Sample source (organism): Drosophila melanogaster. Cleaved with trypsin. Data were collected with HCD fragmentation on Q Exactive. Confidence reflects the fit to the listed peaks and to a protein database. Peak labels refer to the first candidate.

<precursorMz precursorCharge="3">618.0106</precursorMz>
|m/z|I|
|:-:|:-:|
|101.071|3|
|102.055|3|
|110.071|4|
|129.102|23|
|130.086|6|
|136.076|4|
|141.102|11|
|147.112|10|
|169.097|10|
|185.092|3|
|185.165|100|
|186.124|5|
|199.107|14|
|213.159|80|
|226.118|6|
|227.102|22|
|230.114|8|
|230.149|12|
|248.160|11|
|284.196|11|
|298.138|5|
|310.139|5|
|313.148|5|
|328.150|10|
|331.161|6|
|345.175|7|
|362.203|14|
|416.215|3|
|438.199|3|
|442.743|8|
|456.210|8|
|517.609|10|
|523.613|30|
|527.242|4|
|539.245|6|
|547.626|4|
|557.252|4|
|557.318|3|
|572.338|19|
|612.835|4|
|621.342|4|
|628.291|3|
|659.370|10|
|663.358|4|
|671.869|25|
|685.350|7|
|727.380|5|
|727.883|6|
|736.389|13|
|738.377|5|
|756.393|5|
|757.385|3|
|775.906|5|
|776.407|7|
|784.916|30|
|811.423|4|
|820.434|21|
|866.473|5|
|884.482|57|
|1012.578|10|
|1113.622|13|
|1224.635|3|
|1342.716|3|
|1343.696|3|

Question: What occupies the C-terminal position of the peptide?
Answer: Lysine [K].

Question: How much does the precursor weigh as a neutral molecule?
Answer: Subtract 1.00728 from the m/z and multiply the result by 3: 1851.010 Da.

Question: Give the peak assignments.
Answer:
101.071	Imm-Q
102.055	Imm-E
129.102	y1-H2O
130.086	y1-NH3
141.102	AP-CO internal
147.112	y1
169.097	AP internal
185.092	SP internal
185.165	a2
199.107	PE-CO internal
213.159	b2
226.118	PQ internal
227.102	PE internal
230.114	TQ internal
230.149	y2-H2O
248.160	y2
284.196	b3
298.138	APE internal
310.139	PET-H2O internal
313.148	PQS internal
328.150	PET internal
331.161	TQT internal
345.175	y3-NH3
362.203	y3
442.743	y8^2
456.210	PETQ internal
523.613	y14^3
557.252	PETQT internal
557.318	y10^2
572.338	y5
612.835	y11-NH3^2
621.342	y11^2
659.370	y6
663.358	y12-NH3^2
671.869	y12^2
685.350	PETQTK internal
727.380	y13-H2O^2
727.883	y13-NH3^2
736.389	y13^2
775.906	y14-H2O^2
776.407	y14-NH3^2
784.916	y14^2
811.423	y15-H2O^2
820.434	y15^2
866.473	y8-H2O
884.482	y8
1012.578	y9
1113.622	y10

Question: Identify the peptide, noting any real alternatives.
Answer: IVAPETQTKPQSPINTK (99%)